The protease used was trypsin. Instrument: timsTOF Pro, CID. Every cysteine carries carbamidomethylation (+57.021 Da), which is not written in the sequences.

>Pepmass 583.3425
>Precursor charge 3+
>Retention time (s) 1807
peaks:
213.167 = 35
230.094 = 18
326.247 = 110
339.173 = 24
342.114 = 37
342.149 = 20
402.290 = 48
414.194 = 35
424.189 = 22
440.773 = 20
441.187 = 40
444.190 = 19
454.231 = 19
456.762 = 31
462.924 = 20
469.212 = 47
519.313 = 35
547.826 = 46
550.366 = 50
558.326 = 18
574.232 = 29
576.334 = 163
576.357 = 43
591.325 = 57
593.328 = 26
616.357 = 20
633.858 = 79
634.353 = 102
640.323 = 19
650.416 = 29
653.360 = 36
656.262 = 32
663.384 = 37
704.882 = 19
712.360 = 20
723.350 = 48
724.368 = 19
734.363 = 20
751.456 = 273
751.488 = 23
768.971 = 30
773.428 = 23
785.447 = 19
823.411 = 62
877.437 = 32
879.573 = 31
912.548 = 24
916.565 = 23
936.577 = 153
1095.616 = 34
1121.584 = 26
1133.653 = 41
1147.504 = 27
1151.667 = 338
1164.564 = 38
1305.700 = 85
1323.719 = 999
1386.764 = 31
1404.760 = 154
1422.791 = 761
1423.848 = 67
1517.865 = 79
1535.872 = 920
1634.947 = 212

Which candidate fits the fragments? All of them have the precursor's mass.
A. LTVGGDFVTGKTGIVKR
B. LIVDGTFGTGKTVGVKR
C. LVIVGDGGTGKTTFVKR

C, which is LVIVGDGGTGKTTFVKR.

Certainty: 99%
Interpreted peaks: 1323.719 y13, 1535.872 y15, 1422.791 y14, 1151.667 y11, 751.456 y6, 1634.947 y16, 576.334 y11²⁺, 1404.760 y14-H2O, 936.577 y8, 326.247 b3, 1305.700 y13-H2O, 633.858 y12²⁺, 1517.865 y15-H2O, 402.290 y3, 547.826 y10²⁺, 1133.653 y11-H2O, 653.360 y13-H2O²⁺, 519.313 y9²⁺, 650.416 y5